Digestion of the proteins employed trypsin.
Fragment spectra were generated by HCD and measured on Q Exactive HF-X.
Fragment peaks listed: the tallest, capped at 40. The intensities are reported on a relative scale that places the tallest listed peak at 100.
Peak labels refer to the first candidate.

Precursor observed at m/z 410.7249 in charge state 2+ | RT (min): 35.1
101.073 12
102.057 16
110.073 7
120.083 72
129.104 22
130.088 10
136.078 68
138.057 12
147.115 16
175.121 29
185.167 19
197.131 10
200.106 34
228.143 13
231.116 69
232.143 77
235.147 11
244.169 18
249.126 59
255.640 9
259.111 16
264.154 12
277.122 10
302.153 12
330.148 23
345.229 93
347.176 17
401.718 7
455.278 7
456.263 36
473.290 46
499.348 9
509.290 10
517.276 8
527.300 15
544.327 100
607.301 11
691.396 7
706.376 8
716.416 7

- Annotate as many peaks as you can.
  101.073 is Imm-Q, 102.057 is a1, 120.083 is Imm-F, 175.121 is y1, 200.106 is int AQ, 232.143 is y2, 249.126 is a2, 259.111 is b2-H2O, 264.154 is y5-NH3(2+), 277.122 is b2, 330.148 is b3-H2O, 345.229 is y3, 347.176 is int FAQ, 401.718 is parent-H2O(2+), 455.278 is y4-H2O, 456.263 is y4-NH3, 473.290 is y4, 527.300 is y5-NH3, 544.327 is y5, 691.396 is y6

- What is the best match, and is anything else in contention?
  EFAQIGR
How sure: 0.99
Runners-up: -

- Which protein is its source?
  MerR family transcriptional regulator (KII88_01015, A0AB35FWP3, Leuconostoc gelidum), residues 102 to 108; the same sequence is also encoded elsewhere (other genes: 1).